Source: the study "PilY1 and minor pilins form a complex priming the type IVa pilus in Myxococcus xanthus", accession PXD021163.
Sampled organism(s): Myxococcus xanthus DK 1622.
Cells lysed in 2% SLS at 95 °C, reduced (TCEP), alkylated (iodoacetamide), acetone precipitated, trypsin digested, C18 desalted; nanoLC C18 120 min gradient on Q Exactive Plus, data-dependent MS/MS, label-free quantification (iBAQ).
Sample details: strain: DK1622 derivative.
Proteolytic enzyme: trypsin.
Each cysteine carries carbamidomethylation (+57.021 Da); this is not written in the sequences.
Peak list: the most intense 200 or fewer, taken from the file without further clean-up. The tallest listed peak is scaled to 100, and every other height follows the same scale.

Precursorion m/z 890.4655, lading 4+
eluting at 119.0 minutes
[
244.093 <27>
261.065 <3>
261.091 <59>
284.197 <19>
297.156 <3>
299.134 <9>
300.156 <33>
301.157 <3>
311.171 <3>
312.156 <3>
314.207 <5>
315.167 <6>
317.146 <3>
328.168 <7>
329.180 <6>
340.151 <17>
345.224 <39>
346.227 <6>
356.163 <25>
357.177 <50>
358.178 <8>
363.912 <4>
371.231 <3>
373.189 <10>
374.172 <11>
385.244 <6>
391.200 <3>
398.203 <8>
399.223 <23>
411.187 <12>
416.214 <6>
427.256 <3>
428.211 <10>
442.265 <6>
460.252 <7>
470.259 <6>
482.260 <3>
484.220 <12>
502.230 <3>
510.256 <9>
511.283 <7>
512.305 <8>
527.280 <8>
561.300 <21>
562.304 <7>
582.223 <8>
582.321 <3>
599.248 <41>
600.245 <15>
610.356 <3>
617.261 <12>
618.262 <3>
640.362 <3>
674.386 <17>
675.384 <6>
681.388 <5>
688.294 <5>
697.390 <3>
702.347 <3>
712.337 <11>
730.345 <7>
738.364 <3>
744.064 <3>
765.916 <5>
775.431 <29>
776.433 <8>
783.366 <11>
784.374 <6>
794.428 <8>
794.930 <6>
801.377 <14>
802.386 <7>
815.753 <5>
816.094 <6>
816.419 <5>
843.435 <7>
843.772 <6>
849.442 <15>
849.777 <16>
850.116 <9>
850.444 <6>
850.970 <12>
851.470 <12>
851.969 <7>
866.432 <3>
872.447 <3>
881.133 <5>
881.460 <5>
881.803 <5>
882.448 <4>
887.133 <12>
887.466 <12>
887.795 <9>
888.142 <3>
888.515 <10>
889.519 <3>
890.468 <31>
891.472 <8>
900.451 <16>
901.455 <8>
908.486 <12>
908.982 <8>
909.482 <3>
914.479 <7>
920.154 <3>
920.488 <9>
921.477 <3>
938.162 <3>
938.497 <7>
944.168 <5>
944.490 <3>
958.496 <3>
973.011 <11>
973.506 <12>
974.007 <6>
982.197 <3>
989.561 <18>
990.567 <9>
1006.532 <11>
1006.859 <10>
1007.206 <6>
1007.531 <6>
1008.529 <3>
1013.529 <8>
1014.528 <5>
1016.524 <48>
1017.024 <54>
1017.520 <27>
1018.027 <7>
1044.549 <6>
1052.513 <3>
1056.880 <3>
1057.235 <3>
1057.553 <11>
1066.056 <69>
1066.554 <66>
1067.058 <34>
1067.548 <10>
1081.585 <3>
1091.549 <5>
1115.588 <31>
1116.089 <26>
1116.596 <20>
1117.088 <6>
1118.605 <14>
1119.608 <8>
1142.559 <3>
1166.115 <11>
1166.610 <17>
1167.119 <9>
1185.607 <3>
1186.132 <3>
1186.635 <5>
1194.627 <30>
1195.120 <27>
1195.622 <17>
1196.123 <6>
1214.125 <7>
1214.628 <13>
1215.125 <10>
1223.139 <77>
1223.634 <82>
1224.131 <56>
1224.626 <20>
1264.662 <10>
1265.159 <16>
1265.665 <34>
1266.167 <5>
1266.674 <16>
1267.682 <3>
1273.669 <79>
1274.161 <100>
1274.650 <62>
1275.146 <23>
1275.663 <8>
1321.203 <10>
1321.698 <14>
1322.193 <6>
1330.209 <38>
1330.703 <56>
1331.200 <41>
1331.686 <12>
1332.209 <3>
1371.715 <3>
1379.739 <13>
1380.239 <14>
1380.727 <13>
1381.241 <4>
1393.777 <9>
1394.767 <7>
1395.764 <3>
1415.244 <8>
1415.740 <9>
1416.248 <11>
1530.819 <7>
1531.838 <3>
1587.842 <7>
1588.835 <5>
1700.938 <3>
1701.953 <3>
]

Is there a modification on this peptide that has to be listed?
No, nothing to report.

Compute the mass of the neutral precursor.
Neutral mass = 4 × (m/z − 1.00728) = 3557.833 Da.

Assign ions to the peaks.
y3 = 345.224 | y4 = 460.252 | y5 = 561.300 | y6 = 674.386 | y7 = 775.431 | y8 = 888.515 | y9 = 989.561 | y10 = 1118.605 | y11 = 1265.665 | y12 = 1393.777 | y12²⁺ = 697.390 | y13 = 1530.819 | y13²⁺ = 765.916 | y14 = 1587.842 | y14²⁺ = 794.428 | y15 = 1700.938 | y15²⁺ = 850.970 | y16²⁺ = 908.486 | y17²⁺ = 973.011 | y18²⁺ = 1016.524 | y19²⁺ = 1066.056 | y20²⁺ = 1115.588 | y20³⁺ = 744.064 | y21²⁺ = 1166.115 | y22²⁺ = 1194.627 | y23²⁺ = 1223.139 | y23³⁺ = 815.753 | y24²⁺ = 1273.669 | y24³⁺ = 849.442 | y25²⁺ = 1330.209 | y25³⁺ = 887.133 | y26²⁺ = 1379.739 | y26³⁺ = 920.154 | y27²⁺ = 1415.244 | b2 = 261.091 | b3 = 374.172 | b4 = 502.230 | b5 = 617.261 | b6 = 730.345 | b7 = 801.377 | b8 = 900.451 | b9 = 1013.529 | y6-NH3²⁺ = 329.180 | y19-NH3²⁺ = 1057.553 | y22-H2O²⁺ = 1185.607 | y23-H2O²⁺ = 1214.125 | y23-NH3²⁺ = 1214.628 | y24-H2O²⁺ = 1264.662 | y25-H2O²⁺ = 1321.203 | b3-H2O = 356.163 | b4-H2O = 484.220 | b5-H2O = 599.248 | b6-H2O = 712.337 | b7-H2O = 783.366 | b8-H2O = 882.448 | a6 = 702.347 | parent⁴⁺ = 890.468 | int(QD) = 244.093 | int(IAV) = 284.197 | int(DIA) = 300.156 | int(VLT) = 314.207 | int(GGTV) = 315.167 | int(TGGT) = 317.146 | int(LQD) = 357.177 | int(VLTG) = 371.231 | int(MLQ) = 373.189 | int(AVLT) = 385.244 | int(DIAV) = 399.223 | int(LQDI) = 470.259 | int(DIA) 13C = 301.157 | y3 13C = 346.227 | int(LQD) 13C = 358.178 | y5 13C = 562.304 | b5 13C = 618.262 | y6 13C = 675.384 | y7 13C = 776.433 | b7-H2O 13C = 784.374 | y14²⁺ 13C = 794.930 | b7 13C = 802.386 | y23³⁺ 13C = 816.094 | y24³⁺ 13C = 849.777 | y24³⁺ 13C2 = 850.116 | y24³⁺ 13C3 = 850.444 | y15²⁺ 13C = 851.470 | y15²⁺ 13C2 = 851.969 | y25³⁺ 13C = 887.466 | y25³⁺ 13C2 = 887.795 | y8 13C = 889.519 | b8 13C = 901.455 | y16²⁺ 13C = 908.982 | y16²⁺ 13C2 = 909.482 | y26³⁺ 13C = 920.488 | y17²⁺ 13C = 973.506 | y17²⁺ 13C2 = 974.007 | y9 13C = 990.567 | b9 13C = 1014.528 | y18²⁺ 13C = 1017.024 | y18²⁺ 13C2 = 1017.520 | y18²⁺ 13C3 = 1018.027 | y19²⁺ 13C = 1066.554 | y19²⁺ 13C2 = 1067.058 | y20²⁺ 13C = 1116.089 | y20²⁺ 13C2 = 1116.596 | y20²⁺ 13C3 = 1117.088 | y10 13C = 1119.608 | y21²⁺ 13C = 1166.610 | y21²⁺ 13C2 = 1167.119 | y22²⁺ 13C = 1195.120 | y22²⁺ 13C2 = 1195.622 | y22²⁺ 13C3 = 1196.123 | y23-NH3²⁺ 13C = 1215.125 | y23²⁺ 13C = 1223.634 | y23²⁺ 13C2 = 1224.131 | y23²⁺ 13C3 = 1224.626 | y24-H2O²⁺ 13C = 1265.159 | y11 13C = 1266.674 | y11 13C2 = 1267.682 | y24²⁺ 13C = 1274.161 | y25-H2O²⁺ 13C = 1321.698 | y25-H2O²⁺ 13C2 = 1322.193 | y25²⁺ 13C = 1330.703 | y25²⁺ 13C2 = 1331.200 | y26²⁺ 13C = 1380.239 | y27²⁺ 13C = 1415.740 | y27²⁺ 13C2 = 1416.248 | y14 13C = 1588.835 | y15 13C = 1701.953

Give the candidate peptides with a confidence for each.
EMLQDIAVLTGGTVVSEDLGHKFETLTLTDLGR
Probability correct: 99%
Not ruled out: nothing close

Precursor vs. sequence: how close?
Theoretical m/z 890.4645; mass error +1.2 ppm.

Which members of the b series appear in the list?
b2, b3, b4, b5, b6, b7, b8 and b9.

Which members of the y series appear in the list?
y3, y4, y5, y6, y7, y8, y9, y10, y11, y12, y13, y14, y15, y16, y17, y18, y19, y20, y21, y22, y23, y24, y25, y26 and y27.